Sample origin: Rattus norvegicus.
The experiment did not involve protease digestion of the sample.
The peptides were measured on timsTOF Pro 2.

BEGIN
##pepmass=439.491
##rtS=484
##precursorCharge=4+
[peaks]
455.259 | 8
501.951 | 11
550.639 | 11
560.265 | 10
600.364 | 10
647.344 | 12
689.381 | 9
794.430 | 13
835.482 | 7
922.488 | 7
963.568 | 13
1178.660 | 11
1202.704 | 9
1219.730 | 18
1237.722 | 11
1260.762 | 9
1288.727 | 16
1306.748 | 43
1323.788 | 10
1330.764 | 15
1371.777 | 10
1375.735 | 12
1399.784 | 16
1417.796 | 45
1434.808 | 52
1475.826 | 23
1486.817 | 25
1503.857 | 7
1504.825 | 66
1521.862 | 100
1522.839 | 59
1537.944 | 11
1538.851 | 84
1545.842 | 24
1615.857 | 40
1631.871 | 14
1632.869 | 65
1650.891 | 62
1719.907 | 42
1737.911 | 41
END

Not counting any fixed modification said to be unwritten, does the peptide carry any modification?
No.

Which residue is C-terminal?
S (serine).

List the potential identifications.
SQFRKFQKKKAGSQS
Chance of being right: 99%

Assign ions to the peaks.
b13: 1521.862
b13-NH3: 1504.825
b14-NH3: 1632.869
y14-NH3: 1650.891
y13-NH3: 1522.839
b12: 1434.808
b12-NH3: 1417.796
b10: 1306.748
b10-H2O: 1288.727
b14-H2O: 1631.871
b6: 794.430
b5: 647.344
y12-NH3: 1375.735
b9: 1178.660
b14+++: 550.639
y6-NH3: 560.265
b11++: 689.381
b7: 922.488
b13-H2O: 1503.857

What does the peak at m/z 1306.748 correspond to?
m/z 1306.748: b10, the first 10 residues (SQFRKFQKKK), charge 1+.

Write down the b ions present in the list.
b5, b6, b7, b9, b10, b11, b12, b13 and b14.